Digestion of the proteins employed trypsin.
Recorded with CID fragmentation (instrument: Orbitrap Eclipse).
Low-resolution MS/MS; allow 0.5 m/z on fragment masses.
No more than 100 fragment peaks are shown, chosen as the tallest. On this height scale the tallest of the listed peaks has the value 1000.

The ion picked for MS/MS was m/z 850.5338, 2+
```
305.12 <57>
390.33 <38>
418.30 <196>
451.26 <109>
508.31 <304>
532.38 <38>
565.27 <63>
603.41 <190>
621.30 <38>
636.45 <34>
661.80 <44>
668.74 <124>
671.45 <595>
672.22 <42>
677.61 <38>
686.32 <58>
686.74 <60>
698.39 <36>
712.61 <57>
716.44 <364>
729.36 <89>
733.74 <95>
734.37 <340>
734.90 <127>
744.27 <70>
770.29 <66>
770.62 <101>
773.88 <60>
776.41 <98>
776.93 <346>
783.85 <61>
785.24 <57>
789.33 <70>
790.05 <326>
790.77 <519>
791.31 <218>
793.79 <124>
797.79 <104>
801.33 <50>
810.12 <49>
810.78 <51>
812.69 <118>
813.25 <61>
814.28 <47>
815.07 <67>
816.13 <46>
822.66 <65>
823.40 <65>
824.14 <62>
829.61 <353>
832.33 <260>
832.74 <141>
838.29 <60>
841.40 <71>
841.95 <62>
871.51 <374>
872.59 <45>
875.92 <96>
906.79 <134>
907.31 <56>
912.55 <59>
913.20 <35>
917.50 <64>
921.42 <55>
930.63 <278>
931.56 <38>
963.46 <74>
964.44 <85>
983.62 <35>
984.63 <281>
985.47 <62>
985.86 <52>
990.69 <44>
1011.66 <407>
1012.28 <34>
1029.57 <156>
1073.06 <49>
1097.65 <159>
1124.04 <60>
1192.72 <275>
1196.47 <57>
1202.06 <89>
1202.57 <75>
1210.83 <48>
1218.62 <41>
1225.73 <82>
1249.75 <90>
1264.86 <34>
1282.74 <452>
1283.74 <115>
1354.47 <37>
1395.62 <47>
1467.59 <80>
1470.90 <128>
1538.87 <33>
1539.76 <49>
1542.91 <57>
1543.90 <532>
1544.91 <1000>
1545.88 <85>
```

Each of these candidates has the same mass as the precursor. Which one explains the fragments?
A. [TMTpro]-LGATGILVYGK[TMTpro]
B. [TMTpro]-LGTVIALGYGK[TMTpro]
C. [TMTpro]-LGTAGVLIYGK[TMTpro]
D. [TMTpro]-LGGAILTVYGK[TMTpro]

Answer: D

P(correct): 99%
Marked peaks: y3 671.45, y10 1282.74, b8-H2O 1011.66, y5 871.51, b5 716.44, b6 829.61, y2 508.31, y6 984.63, b7 930.63, b9 1192.72, b1 418.30, b4 603.41, y7 1097.65, b8 1029.57, y10 isotope 1283.74, y1 451.26, y4 770.62, b10 1249.75, y9 1225.73, y6 isotope 985.47, b7-H2O 912.55, y5 isotope 872.59, a1 390.33, b3 532.38, b7 isotope 931.56, b5-H2O 698.39